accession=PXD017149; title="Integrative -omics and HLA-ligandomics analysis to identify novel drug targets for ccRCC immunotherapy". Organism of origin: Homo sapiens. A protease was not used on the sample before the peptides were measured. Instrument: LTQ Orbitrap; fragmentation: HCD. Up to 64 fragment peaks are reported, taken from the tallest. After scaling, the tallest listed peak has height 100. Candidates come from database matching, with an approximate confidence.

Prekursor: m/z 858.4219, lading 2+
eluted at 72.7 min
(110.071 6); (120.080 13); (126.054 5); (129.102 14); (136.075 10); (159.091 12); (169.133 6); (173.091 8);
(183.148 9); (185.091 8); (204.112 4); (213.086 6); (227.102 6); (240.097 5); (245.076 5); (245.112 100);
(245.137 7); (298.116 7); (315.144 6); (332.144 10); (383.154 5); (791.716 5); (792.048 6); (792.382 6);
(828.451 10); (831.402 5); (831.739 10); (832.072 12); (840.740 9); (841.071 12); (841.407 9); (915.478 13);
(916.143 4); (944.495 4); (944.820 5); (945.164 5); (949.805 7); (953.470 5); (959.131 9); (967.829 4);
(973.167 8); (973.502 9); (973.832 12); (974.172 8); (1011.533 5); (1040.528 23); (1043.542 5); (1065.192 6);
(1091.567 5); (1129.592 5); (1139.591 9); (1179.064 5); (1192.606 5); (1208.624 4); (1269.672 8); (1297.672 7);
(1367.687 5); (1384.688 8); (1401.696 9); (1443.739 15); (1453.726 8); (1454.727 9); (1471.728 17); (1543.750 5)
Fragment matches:
mz,ion
245.11,y2 +PE
332.14,y3 +S
1401.70,y13
315.14,b2 +WQ
828.45,b6
1040.53,b8 +PD
1139.59,b9 +V
1297.67,b11 +SA
1384.69,b12 +S
1471.73,b13 +S
227.10,y2-H2O
298.12,b2-NH3
1208.62,b10-H2O
1453.73,b13-H2O
1269.67,a11
1443.74,a13
185.09,internal SP
213.09,internal PD
120.08,imm F
159.09,imm W
1454.73,b13-H2O 13C
Leading candidate: WQPRFLPDVSASSPE
Probability: 99%
Mods: none
Molecular formula: C78H114N20O24
Intensity explained: 49%
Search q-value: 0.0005
Source protein: Reticulophagy regulator 2 (RETREG2, Q8NC44)
Species: Homo sapiens
Residues whose order the peaks leave open: W1-Q2, P3-L6, P7-D8, S10-A11, P14-E15